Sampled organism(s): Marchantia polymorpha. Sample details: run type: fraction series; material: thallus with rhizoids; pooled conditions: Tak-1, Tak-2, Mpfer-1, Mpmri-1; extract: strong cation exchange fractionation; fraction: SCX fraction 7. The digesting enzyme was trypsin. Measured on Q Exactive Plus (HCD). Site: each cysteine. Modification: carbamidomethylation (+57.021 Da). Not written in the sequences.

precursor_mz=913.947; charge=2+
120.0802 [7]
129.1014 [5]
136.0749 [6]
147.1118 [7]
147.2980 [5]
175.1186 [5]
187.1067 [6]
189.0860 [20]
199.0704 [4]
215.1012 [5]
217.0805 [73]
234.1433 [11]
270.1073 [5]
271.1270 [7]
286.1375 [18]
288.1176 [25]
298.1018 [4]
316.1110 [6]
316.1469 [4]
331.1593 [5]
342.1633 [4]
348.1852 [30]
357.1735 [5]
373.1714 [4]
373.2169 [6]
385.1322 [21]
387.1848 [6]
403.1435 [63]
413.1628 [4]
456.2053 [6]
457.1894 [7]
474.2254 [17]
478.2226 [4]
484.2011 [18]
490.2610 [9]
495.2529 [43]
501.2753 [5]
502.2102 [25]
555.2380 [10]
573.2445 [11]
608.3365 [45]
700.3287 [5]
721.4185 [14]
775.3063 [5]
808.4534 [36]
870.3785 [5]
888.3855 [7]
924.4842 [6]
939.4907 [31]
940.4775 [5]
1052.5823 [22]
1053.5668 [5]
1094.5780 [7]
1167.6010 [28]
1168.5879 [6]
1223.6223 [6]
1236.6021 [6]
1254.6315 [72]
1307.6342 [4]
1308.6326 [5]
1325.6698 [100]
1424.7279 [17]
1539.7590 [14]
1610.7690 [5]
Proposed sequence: SEADVASDLMSILFNSK (secure)
PTMs: none | Elemental formula: C78H127N19O29S | Intensity explained: 86% | Backbone bonds with an ion: 15 of 16 | Order not fixed by the main ion series: S1-E2
Fragment annotation: F immonium at 120.0802, y1-H2O at 129.1014, y1 at 147.1118, int(DV-CO) at 187.1067, a2 at 189.0860, b2-H2O at 199.0704, int(DV) at 215.1012, b2 at 217.0805, y2 at 234.1433, b3-H2O at 270.1073, int(ADV) at 286.1375, b3 at 288.1176, int(EAD-H2O) at 298.1018, int(EAD) at 316.1110, int(SDL) at 316.1469, y3-NH3 at 331.1593, y3 at 348.1852, int(ADVA) at 357.1735, int(DVAS) at 373.1714, b4-H2O at 385.1322, int(ASDL) at 387.1848, b4 at 403.1435, y4-NH3 at 478.2226, b5-H2O at 484.2011, y4 at 495.2529, b5 at 502.2102, b6-H2O at 555.2380, b6 at 573.2445, y5 at 608.3365, y6 at 721.4185, b8 at 775.3063, y7 at 808.4534, b9-H2O at 870.3785, b9 at 888.3855, y8 at 939.4907, y9 at 1052.5823, y10 at 1167.6010, y11 at 1254.6315, y12-NH3 at 1308.6326, y12 at 1325.6698, y13 at 1424.7279, y14 at 1539.7590